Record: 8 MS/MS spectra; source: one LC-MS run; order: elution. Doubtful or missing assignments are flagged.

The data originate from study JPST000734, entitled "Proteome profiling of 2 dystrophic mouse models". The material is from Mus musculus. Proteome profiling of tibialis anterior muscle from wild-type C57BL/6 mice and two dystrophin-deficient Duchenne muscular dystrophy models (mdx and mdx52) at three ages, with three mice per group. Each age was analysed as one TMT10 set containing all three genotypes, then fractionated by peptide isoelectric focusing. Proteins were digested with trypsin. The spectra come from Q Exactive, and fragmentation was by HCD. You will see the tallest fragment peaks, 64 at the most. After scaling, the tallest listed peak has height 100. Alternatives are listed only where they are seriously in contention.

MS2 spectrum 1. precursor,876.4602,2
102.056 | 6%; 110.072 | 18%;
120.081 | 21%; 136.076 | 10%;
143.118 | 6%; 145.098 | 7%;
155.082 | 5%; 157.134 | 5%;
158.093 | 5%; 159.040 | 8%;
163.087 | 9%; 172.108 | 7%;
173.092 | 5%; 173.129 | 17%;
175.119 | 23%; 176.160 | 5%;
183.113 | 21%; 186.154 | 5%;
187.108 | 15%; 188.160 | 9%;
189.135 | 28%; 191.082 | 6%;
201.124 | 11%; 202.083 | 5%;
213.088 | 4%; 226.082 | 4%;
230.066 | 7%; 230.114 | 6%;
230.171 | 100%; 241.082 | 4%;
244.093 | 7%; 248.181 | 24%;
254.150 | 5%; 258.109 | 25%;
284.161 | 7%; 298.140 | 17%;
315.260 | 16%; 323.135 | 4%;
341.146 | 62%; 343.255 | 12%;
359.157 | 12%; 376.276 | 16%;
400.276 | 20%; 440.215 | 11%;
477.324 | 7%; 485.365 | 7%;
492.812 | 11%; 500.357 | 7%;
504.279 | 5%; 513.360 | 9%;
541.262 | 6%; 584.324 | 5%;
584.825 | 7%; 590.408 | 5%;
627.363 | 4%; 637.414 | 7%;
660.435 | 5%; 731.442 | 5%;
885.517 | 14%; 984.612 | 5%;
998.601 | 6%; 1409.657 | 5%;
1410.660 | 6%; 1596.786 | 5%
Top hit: [+229.1629]-IGIFSENEEVTD[+14.0157]R (0.45) or [+229.1629]-IGIFSE[+14.0157]NEEVTDR (0.10) or [+229.1629]-IGIFSENE[+14.0157]EVTDR (0.10) or [+229.1629]-IGIFSENEE[+14.0157]VTDR (0.10)
The peaks do not settle the modification site.
Marked peaks (best match):
102.056 | 6% (imm(E)); 110.072 | 18% (unknown);
120.081 | 21% (imm(F)); 136.076 | 10% (unknown);
143.118 | 6% (unknown); 145.098 | 7% (unknown);
155.082 | 5% (unknown); 157.134 | 5% (unknown);
158.093 | 5% (y1-NH3); 159.040 | 8% (unknown);
163.087 | 9% (unknown); 172.108 | 7% (unknown);
173.092 | 5% (unknown); 173.129 | 17% (unknown);
175.119 | 23% (y1); 176.160 | 5% (unknown);
183.113 | 21% (unknown); 186.154 | 5% (unknown);
187.108 | 15% (unknown); 188.160 | 9% (unknown);
189.135 | 28% (unknown); 191.082 | 6% (unknown);
201.124 | 11% (unknown); 202.083 | 5% (unknown);
213.088 | 4% (unknown); 226.082 | 4% (unknown);
230.066 | 7% (unknown); 230.114 | 6% (unknown);
230.171 | 100% (whole tag); 241.082 | 4% (unknown);
244.093 | 7% (unknown); 248.181 | 24% (unknown);
254.150 | 5% (unknown); 258.109 | 25% (unknown);
284.161 | 7% (unknown); 298.140 | 17% (unknown);
315.260 | 16% (a1); 323.135 | 4% (unknown);
341.146 | 62% (unknown); 343.255 | 12% (b1);
359.157 | 12% (unknown); 376.276 | 16% (unknown);
400.276 | 20% (b2); 440.215 | 11% (unknown);
477.324 | 7% (unknown); 485.365 | 7% (a3);
492.812 | 11% (unknown); 500.357 | 7% (unknown);
504.279 | 5% (y4); 513.360 | 9% (b3);
541.262 | 6% (unknown); 584.324 | 5% (unknown);
584.825 | 7% (unknown); 590.408 | 5% (unknown);
627.363 | 4% (unknown); 637.414 | 7% (unknown);
660.435 | 5% (b4); 731.442 | 5% (unknown);
885.517 | 14% (unknown); 984.612 | 5% (unknown);
998.601 | 6% (unknown); 1409.657 | 5% (y12);
1410.660 | 6% (y12 isotope); 1596.786 | 5% (unknown)

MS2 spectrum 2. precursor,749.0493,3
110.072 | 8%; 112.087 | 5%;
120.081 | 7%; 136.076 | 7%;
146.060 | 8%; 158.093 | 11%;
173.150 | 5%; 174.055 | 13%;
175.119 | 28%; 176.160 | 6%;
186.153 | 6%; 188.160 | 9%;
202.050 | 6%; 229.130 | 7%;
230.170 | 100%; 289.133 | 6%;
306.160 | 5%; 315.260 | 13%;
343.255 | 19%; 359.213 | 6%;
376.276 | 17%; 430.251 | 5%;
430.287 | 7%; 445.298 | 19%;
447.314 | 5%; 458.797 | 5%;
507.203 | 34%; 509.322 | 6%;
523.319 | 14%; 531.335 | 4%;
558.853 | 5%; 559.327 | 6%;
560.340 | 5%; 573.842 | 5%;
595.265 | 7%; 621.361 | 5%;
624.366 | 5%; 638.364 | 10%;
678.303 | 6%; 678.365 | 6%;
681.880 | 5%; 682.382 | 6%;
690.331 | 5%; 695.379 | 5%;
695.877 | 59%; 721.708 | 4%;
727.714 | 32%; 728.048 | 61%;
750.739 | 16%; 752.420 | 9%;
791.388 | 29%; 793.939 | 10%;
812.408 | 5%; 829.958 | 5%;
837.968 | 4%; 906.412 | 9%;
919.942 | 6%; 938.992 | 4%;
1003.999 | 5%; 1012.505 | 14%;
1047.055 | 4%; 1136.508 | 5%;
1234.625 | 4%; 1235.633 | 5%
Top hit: [+229.1629]-LSEK[+229.1629]ETEDLM[+15.9949]AW[+31.9898]MR (0.90)
Share of listed intensity explained: 64%
Stretches of unproven order: A11-W12
Marked peaks:
110.072 | 8% (unknown); 112.087 | 5% (imm(R-NH3));
120.081 | 7% (unknown); 136.076 | 7% (unknown);
146.060 | 8% (unknown); 158.093 | 11% (y1-NH3);
173.150 | 5% (unknown); 174.055 | 13% (unknown);
175.119 | 28% (y1); 176.160 | 6% (unknown);
186.153 | 6% (unknown); 188.160 | 9% (unknown);
202.050 | 6% (unknown); 229.130 | 7% (unknown);
230.170 | 100% (whole tag); 289.133 | 6% (y2-NH3);
306.160 | 5% (y2); 315.260 | 13% (a1);
343.255 | 19% (b1); 359.213 | 6% (unknown);
376.276 | 17% (unknown); 430.251 | 5% (unknown);
430.287 | 7% (b2); 445.298 | 19% (unknown);
447.314 | 5% (unknown); 458.797 | 5% (b4^2+);
507.203 | 34% (y3-NH3); 509.322 | 6% (unknown);
523.319 | 14% (b5^2+); 531.335 | 4% (a3);
558.853 | 5% (unknown); 559.327 | 6% (b3);
560.340 | 5% (unknown); 573.842 | 5% (b6^2+);
595.265 | 7% (y4); 621.361 | 5% (unknown);
624.366 | 5% (unknown); 638.364 | 10% (b7^2+);
678.303 | 6% (y5-CH4SO); 678.365 | 6% (unknown);
681.880 | 5% (unknown); 682.382 | 6% (unknown);
690.331 | 5% (unknown); 695.379 | 5% (unknown);
695.877 | 59% (b8^2+); 721.708 | 4% (unknown);
727.714 | 32% (parent-CH4SO^3+); 728.048 | 61% (parent-CH4SO^3+ isotope);
750.739 | 16% (unknown); 752.420 | 9% (b9^2+);
791.388 | 29% (y6-CH4SO); 793.939 | 10% (unknown);
812.408 | 5% (unknown); 829.958 | 5% (unknown);
837.968 | 4% (unknown); 906.412 | 9% (y7-CH4SO);
919.942 | 6% (unknown); 938.992 | 4% (unknown);
1003.999 | 5% (unknown); 1012.505 | 14% (unknown);
1047.055 | 4% (unknown); 1136.508 | 5% (y9-CH4SO);
1234.625 | 4% (unknown); 1235.633 | 5% (unknown)

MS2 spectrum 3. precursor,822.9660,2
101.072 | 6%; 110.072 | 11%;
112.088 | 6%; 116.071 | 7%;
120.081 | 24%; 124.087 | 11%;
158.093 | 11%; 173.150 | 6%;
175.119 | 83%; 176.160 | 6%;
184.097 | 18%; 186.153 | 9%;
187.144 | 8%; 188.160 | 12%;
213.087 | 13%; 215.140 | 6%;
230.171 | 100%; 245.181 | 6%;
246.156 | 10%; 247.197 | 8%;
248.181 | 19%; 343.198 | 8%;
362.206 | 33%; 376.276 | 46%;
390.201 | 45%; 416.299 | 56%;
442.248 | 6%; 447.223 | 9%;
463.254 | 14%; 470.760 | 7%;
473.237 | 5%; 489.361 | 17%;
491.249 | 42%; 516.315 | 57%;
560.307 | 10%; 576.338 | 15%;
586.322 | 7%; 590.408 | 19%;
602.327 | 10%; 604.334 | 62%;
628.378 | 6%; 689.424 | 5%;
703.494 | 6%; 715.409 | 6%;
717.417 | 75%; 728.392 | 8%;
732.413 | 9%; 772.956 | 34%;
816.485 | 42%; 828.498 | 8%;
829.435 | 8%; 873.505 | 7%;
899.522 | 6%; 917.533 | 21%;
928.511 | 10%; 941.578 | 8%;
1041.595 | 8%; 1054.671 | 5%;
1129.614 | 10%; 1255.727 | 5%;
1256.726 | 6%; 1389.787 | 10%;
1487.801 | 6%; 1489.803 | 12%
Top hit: [+229.1629]-C[+57.0215]TLLVTPDLK[+100.0160]R (0.90)
Share of listed intensity explained: 61%
Stretches of unproven order: P7-D8, L9-K10
Marked peaks:
101.072 | 6% (unknown); 110.072 | 11% (unknown);
112.088 | 6% (imm(R-NH3)); 116.071 | 7% (unknown);
120.081 | 24% (unknown); 124.087 | 11% (unknown);
158.093 | 11% (y1-NH3); 173.150 | 6% (unknown);
175.119 | 83% (y1); 176.160 | 6% (unknown);
184.097 | 18% (unknown); 186.153 | 9% (unknown);
187.144 | 8% (int TL-CO); 188.160 | 12% (unknown);
213.087 | 13% (int PD); 215.140 | 6% (int TL);
230.171 | 100% (whole tag); 245.181 | 6% (unknown);
246.156 | 10% (unknown); 247.197 | 8% (unknown);
248.181 | 19% (unknown); 343.198 | 8% (unknown);
362.206 | 33% (a1); 376.276 | 46% (unknown);
390.201 | 45% (b1); 416.299 | 56% (unknown);
442.248 | 6% (unknown); 447.223 | 9% (unknown);
463.254 | 14% (a2); 470.760 | 7% (unknown);
473.237 | 5% (b2-H2O); 489.361 | 17% (unknown);
491.249 | 42% (b2); 516.315 | 57% (y3);
560.307 | 10% (unknown); 576.338 | 15% (a3);
586.322 | 7% (b3-H2O); 590.408 | 19% (unknown);
602.327 | 10% (unknown); 604.334 | 62% (b3);
628.378 | 6% (unknown); 689.424 | 5% (a4);
703.494 | 6% (unknown); 715.409 | 6% (unknown);
717.417 | 75% (b4); 728.392 | 8% (y5);
732.413 | 9% (unknown); 772.956 | 34% (unknown);
816.485 | 42% (b5); 828.498 | 8% (unknown);
829.435 | 8% (y6); 873.505 | 7% (unknown);
899.522 | 6% (b6-H2O); 917.533 | 21% (b6);
928.511 | 10% (y7); 941.578 | 8% (unknown);
1041.595 | 8% (y8); 1054.671 | 5% (unknown);
1129.614 | 10% (b8); 1255.727 | 5% (y10);
1256.726 | 6% (y10 isotope); 1389.787 | 10% (unknown);
1487.801 | 6% (unknown); 1489.803 | 12% (unknown)

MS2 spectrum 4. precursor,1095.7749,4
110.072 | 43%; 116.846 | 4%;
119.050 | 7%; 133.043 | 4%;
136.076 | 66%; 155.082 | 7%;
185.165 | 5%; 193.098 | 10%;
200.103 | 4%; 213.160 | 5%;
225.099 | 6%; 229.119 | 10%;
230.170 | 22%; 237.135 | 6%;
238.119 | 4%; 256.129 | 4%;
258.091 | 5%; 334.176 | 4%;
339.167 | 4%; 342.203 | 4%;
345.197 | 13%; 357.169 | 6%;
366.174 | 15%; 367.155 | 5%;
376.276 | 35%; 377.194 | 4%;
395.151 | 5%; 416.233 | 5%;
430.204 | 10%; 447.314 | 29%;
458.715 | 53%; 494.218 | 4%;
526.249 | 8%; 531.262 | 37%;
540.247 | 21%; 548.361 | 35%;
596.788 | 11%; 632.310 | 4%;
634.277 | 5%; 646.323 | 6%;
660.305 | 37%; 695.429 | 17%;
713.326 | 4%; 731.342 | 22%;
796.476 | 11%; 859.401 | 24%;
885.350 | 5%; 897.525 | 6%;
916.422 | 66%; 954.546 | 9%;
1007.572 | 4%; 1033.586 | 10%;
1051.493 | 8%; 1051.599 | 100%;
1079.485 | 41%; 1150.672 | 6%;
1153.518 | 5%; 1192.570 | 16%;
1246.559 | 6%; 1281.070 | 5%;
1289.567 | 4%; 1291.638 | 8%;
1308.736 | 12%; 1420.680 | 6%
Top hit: [+229.1629]-DADEAQGYIVELC[+57.0215]GSDSHQWSPC[+57.0215]HVGTVPGTTFTAK[+229.1629] as its M+1 isotope (0.90) or [+229.1629]-DADEAQGYIVELC[+57.0215]GSDSHQ[+0.9840]WSPC[+57.0215]HVGTVPGTTFTAK[+229.1629] (0.10)
The 1 Da shift has two readings: isotope or deamidation.
Share of listed intensity explained: 80%
Stretches of unproven order: L12-S21, P22-V25, G26-T27
Marked peaks (best match):
110.072 | 43% (imm(H)); 116.846 | 4% (unknown);
119.050 | 7% (unknown); 133.043 | 4% (imm(C(cam)));
136.076 | 66% (imm(Y)); 155.082 | 7% (int PG);
185.165 | 5% (int IV-CO); 193.098 | 10% (unknown);
200.103 | 4% (int AQ); 213.160 | 5% (int IV);
225.099 | 6% (int SH); 229.119 | 10% (int VE);
230.170 | 22% (whole tag); 237.135 | 6% (int HV);
238.119 | 4% (int PGT-H2O); 256.129 | 4% (int PGT);
258.091 | 5% (int PC[+57.0215]); 334.176 | 4% (int GYI);
339.167 | 4% (unknown); 342.203 | 4% (int IVE);
345.197 | 13% (b1); 357.169 | 6% (unknown);
366.174 | 15% (unknown); 367.155 | 5% (unknown);
376.276 | 35% (y1); 377.194 | 4% (unknown);
395.151 | 5% (int PC[+57.0215]H); 416.233 | 5% (b2);
430.204 | 10% (unknown); 447.314 | 29% (y2);
458.715 | 53% (unknown); 494.218 | 4% (int PC[+57.0215]HV);
526.249 | 8% (unknown); 531.262 | 37% (b3);
540.247 | 21% (unknown); 548.361 | 35% (y3);
596.788 | 11% (unknown); 632.310 | 4% (a4);
634.277 | 5% (unknown); 646.323 | 6% (unknown);
660.305 | 37% (b4); 695.429 | 17% (y4);
713.326 | 4% (b5-H2O); 731.342 | 22% (b5);
796.476 | 11% (y5); 859.401 | 24% (b6);
885.350 | 5% (unknown); 897.525 | 6% (y6);
916.422 | 66% (b7); 954.546 | 9% (y7);
1007.572 | 4% (unknown); 1033.586 | 10% (y8-H2O);
1051.493 | 8% (a8); 1051.599 | 100% (y8);
1079.485 | 41% (b8); 1150.672 | 6% (y9);
1153.518 | 5% (unknown); 1192.570 | 16% (b9);
1246.559 | 6% (unknown); 1281.070 | 5% (b21-NH3^2+);
1289.567 | 4% (b21^2+); 1291.638 | 8% (b10);
1308.736 | 12% (y11); 1420.680 | 6% (b11)

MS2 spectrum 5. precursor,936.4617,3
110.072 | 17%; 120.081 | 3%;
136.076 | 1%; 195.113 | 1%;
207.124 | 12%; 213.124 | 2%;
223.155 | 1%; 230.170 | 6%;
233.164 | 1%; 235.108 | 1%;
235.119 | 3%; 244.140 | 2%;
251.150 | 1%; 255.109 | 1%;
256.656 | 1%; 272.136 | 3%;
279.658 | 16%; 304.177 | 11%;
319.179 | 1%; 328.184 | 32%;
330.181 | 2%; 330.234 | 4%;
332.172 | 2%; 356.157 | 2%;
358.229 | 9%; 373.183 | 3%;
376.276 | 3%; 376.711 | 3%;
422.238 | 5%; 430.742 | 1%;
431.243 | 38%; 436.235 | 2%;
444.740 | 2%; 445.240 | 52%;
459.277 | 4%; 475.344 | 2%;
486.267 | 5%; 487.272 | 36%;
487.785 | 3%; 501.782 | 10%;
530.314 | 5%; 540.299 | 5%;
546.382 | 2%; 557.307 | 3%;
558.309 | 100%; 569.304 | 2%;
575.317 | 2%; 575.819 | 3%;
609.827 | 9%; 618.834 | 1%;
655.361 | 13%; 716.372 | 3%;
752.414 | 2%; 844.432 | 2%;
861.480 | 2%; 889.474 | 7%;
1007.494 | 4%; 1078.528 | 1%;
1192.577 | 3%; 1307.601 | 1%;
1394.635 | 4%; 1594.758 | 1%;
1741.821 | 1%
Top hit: [+229.1629]-QEAPPHIFSISDNAYQFM[+15.9949]LTD[-18.0106]R (0.85)
Share of listed intensity explained: 73%
Stretches of unproven order: I10-M18, D21-R22
Marked peaks:
110.072 | 17% (imm(H)); 120.081 | 3% (imm(F));
136.076 | 1% (imm(Y)); 195.113 | 1% (int PP);
207.124 | 12% (int PH-CO); 213.124 | 2% (unknown);
223.155 | 1% (int HI-CO); 230.170 | 6% (whole tag);
233.164 | 1% (unknown); 235.108 | 1% (int FS);
235.119 | 3% (int PH); 244.140 | 2% (unknown);
251.150 | 1% (int HI); 255.109 | 1% (y2-NH3);
256.656 | 1% (unknown); 272.136 | 3% (y2);
279.658 | 16% (unknown); 304.177 | 11% (unknown);
319.179 | 1% (unknown); 328.184 | 32% (unknown);
330.181 | 2% (unknown); 330.234 | 4% (a1);
332.172 | 2% (int PPH); 356.157 | 2% (y3-NH3);
358.229 | 9% (b1); 373.183 | 3% (y3);
376.276 | 3% (unknown); 376.711 | 3% (unknown);
422.238 | 5% (unknown); 430.742 | 1% (unknown);
431.243 | 38% (unknown); 436.235 | 2% (b6-H2O^2+);
444.740 | 2% (unknown); 445.240 | 52% (b6^2+);
459.277 | 4% (a2); 475.344 | 2% (unknown);
486.267 | 5% (y4); 487.272 | 36% (b2);
487.785 | 3% (unknown); 501.782 | 10% (b7^2+);
530.314 | 5% (a3); 540.299 | 5% (b3-H2O);
546.382 | 2% (unknown); 557.307 | 3% (unknown);
558.309 | 100% (b3); 569.304 | 2% (y5-CH4SO);
575.317 | 2% (b8^2+); 575.819 | 3% (b8^2+ isotope);
609.827 | 9% (b9-H2O^2+); 618.834 | 1% (b9^2+);
655.361 | 13% (b4); 716.372 | 3% (y6-CH4SO);
752.414 | 2% (b5); 844.432 | 2% (y7-CH4SO);
861.480 | 2% (a6); 889.474 | 7% (b6);
1007.494 | 4% (y8-CH4SO); 1078.528 | 1% (y9-CH4SO);
1192.577 | 3% (y10-CH4SO); 1307.601 | 1% (y11-CH4SO);
1394.635 | 4% (y12-CH4SO); 1594.758 | 1% (y14-CH4SO);
1741.821 | 1% (y15-CH4SO)

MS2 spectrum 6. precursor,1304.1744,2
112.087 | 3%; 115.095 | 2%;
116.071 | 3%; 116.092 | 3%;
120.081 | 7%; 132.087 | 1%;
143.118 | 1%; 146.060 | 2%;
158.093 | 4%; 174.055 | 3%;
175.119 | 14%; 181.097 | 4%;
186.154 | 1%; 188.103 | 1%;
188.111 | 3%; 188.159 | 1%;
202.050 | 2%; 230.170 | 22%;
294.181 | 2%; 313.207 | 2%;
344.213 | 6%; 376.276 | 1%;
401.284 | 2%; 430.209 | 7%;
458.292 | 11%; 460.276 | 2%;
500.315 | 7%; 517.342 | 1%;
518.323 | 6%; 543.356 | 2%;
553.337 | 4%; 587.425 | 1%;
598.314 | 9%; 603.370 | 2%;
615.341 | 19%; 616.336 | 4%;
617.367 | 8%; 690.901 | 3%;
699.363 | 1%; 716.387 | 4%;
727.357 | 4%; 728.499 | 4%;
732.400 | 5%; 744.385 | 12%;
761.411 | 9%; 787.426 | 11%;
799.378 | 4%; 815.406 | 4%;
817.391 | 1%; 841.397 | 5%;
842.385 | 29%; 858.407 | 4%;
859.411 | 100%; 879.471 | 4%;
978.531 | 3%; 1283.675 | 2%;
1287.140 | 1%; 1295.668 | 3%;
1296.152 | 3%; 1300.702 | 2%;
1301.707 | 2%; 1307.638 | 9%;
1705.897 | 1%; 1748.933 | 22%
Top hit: [+229.1629]-NRDEDPTLLW[+31.9898]QVFGSATGLAR (0.90)
Share of listed intensity explained: 70%
Stretches of unproven order: P6-L9, W10-Q11, G14-A20
Marked peaks:
112.087 | 3% (imm(R-NH3)); 115.095 | 2% (unknown);
116.071 | 3% (unknown); 116.092 | 3% (unknown);
120.081 | 7% (imm(F)); 132.087 | 1% (unknown);
143.118 | 1% (unknown); 146.060 | 2% (unknown);
158.093 | 4% (y1-NH3); 174.055 | 3% (unknown);
175.119 | 14% (y1); 181.097 | 4% (unknown);
186.154 | 1% (unknown); 188.103 | 1% (unknown);
188.111 | 3% (unknown); 188.159 | 1% (unknown);
202.050 | 2% (unknown); 230.170 | 22% (whole tag);
294.181 | 2% (unknown); 313.207 | 2% (unknown);
344.213 | 6% (b1); 376.276 | 1% (unknown);
401.284 | 2% (unknown); 430.209 | 7% (unknown);
458.292 | 11% (unknown); 460.276 | 2% (unknown);
500.315 | 7% (b2); 517.342 | 1% (unknown);
518.323 | 6% (unknown); 543.356 | 2% (unknown);
553.337 | 4% (unknown); 587.425 | 1% (unknown);
598.314 | 9% (b3-NH3); 603.370 | 2% (unknown);
615.341 | 19% (b3); 616.336 | 4% (unknown);
617.367 | 8% (unknown); 690.901 | 3% (unknown);
699.363 | 1% (unknown); 716.387 | 4% (a4);
727.357 | 4% (b4-NH3); 728.499 | 4% (unknown);
732.400 | 5% (y8); 744.385 | 12% (b4);
761.411 | 9% (unknown); 787.426 | 11% (unknown);
799.378 | 4% (unknown); 815.406 | 4% (b11^2+);
817.391 | 1% (unknown); 841.397 | 5% (b5-H2O);
842.385 | 29% (b5-NH3); 858.407 | 4% (unknown);
859.411 | 100% (b5); 879.471 | 4% (y9);
978.531 | 3% (y10); 1283.675 | 2% (b9);
1287.140 | 1% (unknown); 1295.668 | 3% (parent-NH3^2+);
1296.152 | 3% (unknown); 1300.702 | 2% (unknown);
1301.707 | 2% (unknown); 1307.638 | 9% (y12-NH3);
1705.897 | 1% (unknown); 1748.933 | 22% (y16)

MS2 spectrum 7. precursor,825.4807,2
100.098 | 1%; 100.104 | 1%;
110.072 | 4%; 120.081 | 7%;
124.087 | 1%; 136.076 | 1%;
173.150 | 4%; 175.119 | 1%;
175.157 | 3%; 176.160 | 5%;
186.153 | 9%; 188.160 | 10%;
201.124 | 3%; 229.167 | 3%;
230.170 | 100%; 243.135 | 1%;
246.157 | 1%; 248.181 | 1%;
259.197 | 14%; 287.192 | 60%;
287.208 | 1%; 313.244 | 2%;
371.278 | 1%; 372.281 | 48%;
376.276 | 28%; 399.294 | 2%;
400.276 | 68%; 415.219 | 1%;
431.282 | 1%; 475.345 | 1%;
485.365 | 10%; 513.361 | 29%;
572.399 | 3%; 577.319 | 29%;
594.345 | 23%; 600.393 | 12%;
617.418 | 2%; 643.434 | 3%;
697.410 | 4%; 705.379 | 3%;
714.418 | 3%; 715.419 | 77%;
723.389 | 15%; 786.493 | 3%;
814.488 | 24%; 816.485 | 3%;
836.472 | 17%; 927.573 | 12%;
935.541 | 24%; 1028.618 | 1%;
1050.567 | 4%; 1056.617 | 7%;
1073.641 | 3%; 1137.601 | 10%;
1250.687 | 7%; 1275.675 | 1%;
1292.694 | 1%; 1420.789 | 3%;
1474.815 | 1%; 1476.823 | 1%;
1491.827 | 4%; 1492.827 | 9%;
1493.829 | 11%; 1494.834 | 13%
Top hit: [+229.1629]-GIISDVLEW[+31.9898]K[+229.1629] (0.90)
Share of listed intensity explained: 84%
Stretches of unproven order: none
Marked peaks:
100.098 | 1% (unknown); 100.104 | 1% (unknown);
110.072 | 4% (unknown); 120.081 | 7% (unknown);
124.087 | 1% (unknown); 136.076 | 1% (unknown);
173.150 | 4% (unknown); 175.119 | 1% (unknown);
175.157 | 3% (unknown); 176.160 | 5% (unknown);
186.153 | 9% (unknown); 188.160 | 10% (unknown);
201.124 | 3% (int IS); 229.167 | 3% (unknown);
230.170 | 100% (whole tag); 243.135 | 1% (int LE);
246.157 | 1% (unknown); 248.181 | 1% (unknown);
259.197 | 14% (a1); 287.192 | 60% (b1);
287.208 | 1% (unknown); 313.244 | 2% (unknown);
371.278 | 1% (unknown); 372.281 | 48% (a2);
376.276 | 28% (y1); 399.294 | 2% (unknown);
400.276 | 68% (b2); 415.219 | 1% (int ISDV);
431.282 | 1% (unknown); 475.345 | 1% (unknown);
485.365 | 10% (a3); 513.361 | 29% (b3);
572.399 | 3% (a4); 577.319 | 29% (y2-NH3);
594.345 | 23% (y2); 600.393 | 12% (b4);
617.418 | 2% (unknown); 643.434 | 3% (unknown);
697.410 | 4% (b5-H2O); 705.379 | 3% (y3-H2O);
714.418 | 3% (unknown); 715.419 | 77% (b5);
723.389 | 15% (y3); 786.493 | 3% (a6);
814.488 | 24% (b6); 816.485 | 3% (unknown);
836.472 | 17% (y4); 927.573 | 12% (b7);
935.541 | 24% (y5); 1028.618 | 1% (a8);
1050.567 | 4% (y6); 1056.617 | 7% (b8);
1073.641 | 3% (unknown); 1137.601 | 10% (y7);
1250.687 | 7% (y8); 1275.675 | 1% (unknown);
1292.694 | 1% (unknown); 1420.789 | 3% (unknown);
1474.815 | 1% (unknown); 1476.823 | 1% (unknown);
1491.827 | 4% (unknown); 1492.827 | 9% (unknown);
1493.829 | 11% (unknown); 1494.834 | 13% (unknown)

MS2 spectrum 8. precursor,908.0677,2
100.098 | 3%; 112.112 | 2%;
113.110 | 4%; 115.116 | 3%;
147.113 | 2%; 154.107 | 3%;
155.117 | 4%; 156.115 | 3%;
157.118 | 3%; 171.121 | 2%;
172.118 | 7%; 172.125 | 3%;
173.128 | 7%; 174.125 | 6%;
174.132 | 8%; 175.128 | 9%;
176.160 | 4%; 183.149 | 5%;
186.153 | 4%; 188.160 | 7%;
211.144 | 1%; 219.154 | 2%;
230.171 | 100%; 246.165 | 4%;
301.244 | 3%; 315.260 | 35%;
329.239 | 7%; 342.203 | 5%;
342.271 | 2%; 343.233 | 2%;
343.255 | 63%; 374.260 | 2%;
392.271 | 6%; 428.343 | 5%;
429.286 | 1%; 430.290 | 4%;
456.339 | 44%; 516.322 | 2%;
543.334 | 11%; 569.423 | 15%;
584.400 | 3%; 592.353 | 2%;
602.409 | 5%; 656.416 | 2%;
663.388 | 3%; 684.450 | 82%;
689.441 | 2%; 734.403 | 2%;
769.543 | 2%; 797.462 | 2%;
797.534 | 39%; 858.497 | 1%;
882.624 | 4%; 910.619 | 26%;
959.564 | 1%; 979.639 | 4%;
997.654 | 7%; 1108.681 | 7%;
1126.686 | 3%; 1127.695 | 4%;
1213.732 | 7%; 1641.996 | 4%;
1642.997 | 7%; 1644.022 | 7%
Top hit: [+229.1629]-IILDLISESP[+15.9949]IK[+229.1629] (0.75)
Marked peaks:
100.098 | 3% (unknown); 112.112 | 2% (unknown);
113.110 | 4% (unknown); 115.116 | 3% (unknown);
147.113 | 2% (unknown); 154.107 | 3% (unknown);
155.117 | 4% (unknown); 156.115 | 3% (unknown);
157.118 | 3% (unknown); 171.121 | 2% (unknown);
172.118 | 7% (unknown); 172.125 | 3% (unknown);
173.128 | 7% (unknown); 174.125 | 6% (unknown);
174.132 | 8% (unknown); 175.128 | 9% (unknown);
176.160 | 4% (unknown); 183.149 | 5% (unknown);
186.153 | 4% (unknown); 188.160 | 7% (unknown);
211.144 | 1% (unknown); 219.154 | 2% (unknown);
230.171 | 100% (whole tag); 246.165 | 4% (unknown);
301.244 | 3% (unknown); 315.260 | 35% (a1);
329.239 | 7% (unknown); 342.203 | 5% (int ILD);
342.271 | 2% (unknown); 343.233 | 2% (unknown);
343.255 | 63% (b1); 374.260 | 2% (unknown);
392.271 | 6% (unknown); 428.343 | 5% (a2);
429.286 | 1% (unknown); 430.290 | 4% (unknown);
456.339 | 44% (b2); 516.322 | 2% (unknown);
543.334 | 11% (unknown); 569.423 | 15% (b3);
584.400 | 3% (y3-H2O); 592.353 | 2% (unknown);
602.409 | 5% (y3); 656.416 | 2% (unknown);
663.388 | 3% (unknown); 684.450 | 82% (b4);
689.441 | 2% (y4); 734.403 | 2% (unknown);
769.543 | 2% (a5); 797.462 | 2% (unknown);
797.534 | 39% (b5); 858.497 | 1% (unknown);
882.624 | 4% (a6); 910.619 | 26% (b6);
959.564 | 1% (unknown); 979.639 | 4% (b7-H2O);
997.654 | 7% (b7); 1108.681 | 7% (b8-H2O);
1126.686 | 3% (b8); 1127.695 | 4% (b8 isotope);
1213.732 | 7% (b9); 1641.996 | 4% (unknown);
1642.997 | 7% (unknown); 1644.022 | 7% (unknown)